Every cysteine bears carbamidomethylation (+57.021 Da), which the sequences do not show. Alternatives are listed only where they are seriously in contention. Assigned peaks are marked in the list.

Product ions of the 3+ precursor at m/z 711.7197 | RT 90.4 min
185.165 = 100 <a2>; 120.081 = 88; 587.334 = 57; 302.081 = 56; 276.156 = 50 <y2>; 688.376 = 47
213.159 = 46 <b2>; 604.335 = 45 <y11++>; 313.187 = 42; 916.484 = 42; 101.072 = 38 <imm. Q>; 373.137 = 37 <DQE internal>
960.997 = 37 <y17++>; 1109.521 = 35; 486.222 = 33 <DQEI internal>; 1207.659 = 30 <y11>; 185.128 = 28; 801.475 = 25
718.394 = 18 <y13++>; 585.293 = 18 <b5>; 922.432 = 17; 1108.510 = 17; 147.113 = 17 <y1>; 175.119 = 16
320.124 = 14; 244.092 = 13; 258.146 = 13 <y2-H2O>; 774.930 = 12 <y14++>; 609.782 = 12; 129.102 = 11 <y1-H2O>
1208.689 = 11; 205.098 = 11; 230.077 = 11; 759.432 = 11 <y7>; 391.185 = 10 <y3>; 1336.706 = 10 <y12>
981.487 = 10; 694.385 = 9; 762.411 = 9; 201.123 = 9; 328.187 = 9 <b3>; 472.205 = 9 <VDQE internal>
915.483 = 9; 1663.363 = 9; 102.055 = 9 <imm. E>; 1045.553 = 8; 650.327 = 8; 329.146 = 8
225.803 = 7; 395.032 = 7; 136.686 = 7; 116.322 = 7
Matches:
1) IVDQEIVEPLTHGLVVDEK: 0.99
Formula: C95H157N23O32; Theoretical neutral mass: 2132.1365 Da; Precursor mass error: +0.4 ppm; Backbone bonds with an ion: 10 of 18; Organism: Liquorilactobacillus hordei; Observed mass: 2132.137 Da; Stretches of unproven order: I1-V2, Q4-E5, P9-H12, G13-V16
Probably mixed in: LAQWCIEMIEK (2+, m/z 710.85): b2 185.128, b3 313.187, y6 762.411, y7 922.432, y8 1108.510

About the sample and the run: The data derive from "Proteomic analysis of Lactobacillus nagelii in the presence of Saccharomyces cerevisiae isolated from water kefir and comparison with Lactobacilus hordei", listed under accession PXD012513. The sample: organism: Liquorilactobacillus hordei; strain: TMW 1.1822; material: whole culture cells; treatment: none (single culture); time: 10 hour; medium: water kefir medium. Cleaved with trypsin. The fragmentation method was HCD, and the measurements were made on Q Exactive HF.